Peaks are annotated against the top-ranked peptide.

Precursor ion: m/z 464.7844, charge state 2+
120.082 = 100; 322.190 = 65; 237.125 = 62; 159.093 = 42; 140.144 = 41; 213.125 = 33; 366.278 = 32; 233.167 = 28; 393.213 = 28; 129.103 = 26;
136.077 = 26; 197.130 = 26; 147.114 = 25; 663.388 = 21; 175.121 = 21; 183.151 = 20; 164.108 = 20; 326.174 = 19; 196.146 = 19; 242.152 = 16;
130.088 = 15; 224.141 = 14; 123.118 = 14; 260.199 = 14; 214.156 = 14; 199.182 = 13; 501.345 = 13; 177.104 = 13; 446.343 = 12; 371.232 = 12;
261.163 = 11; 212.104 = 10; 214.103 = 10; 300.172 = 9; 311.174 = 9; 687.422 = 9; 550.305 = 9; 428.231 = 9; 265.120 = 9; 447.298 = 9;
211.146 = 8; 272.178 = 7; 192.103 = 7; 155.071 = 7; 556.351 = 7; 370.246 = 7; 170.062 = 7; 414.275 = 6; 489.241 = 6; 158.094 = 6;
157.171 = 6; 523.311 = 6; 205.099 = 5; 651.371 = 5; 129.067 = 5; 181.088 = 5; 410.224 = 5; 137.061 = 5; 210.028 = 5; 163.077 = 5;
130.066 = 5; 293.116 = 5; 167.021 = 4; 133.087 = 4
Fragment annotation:
147.114 y1 +K
260.199 y2 +L
501.345 y4 +LQ
687.422 y5 +W
242.152 b2 +QL
428.231 b3 +W
129.103 y1-H2O
130.088 y1-NH3
370.246 y3-H2O
371.232 y3-NH3
224.141 b2-H2O
410.224 b3-H2O
523.311 b4-H2O
651.371 b5-H2O
214.156 a2
159.093 immonium W
Rank 1: QLWLQLK
Estimated confidence: highly likely, 90%
Close rivals: none in contention
Formula: C45H73N11O10; Monoisotopic mass: 927.5542 Da; Backbone bonds with an ion: 4 of 6; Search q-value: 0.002; Protein match: EF-hand calcium-binding domain-containing protein 4B (CRACR2A, Q9BSW2); Protein positions: 181-187

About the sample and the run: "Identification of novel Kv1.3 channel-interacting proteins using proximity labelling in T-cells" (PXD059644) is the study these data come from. The sample analysed here came from Homo sapiens. Conditions of this sample: strain: Jurkat clone E6-1; material: cells; medium: RPMI-1640 with 10% FBS. Proteins were proteolysed with trypsin. MS instrument: Q Exactive. Fragments with a clear isotope pattern were recalculated as singly charged ions.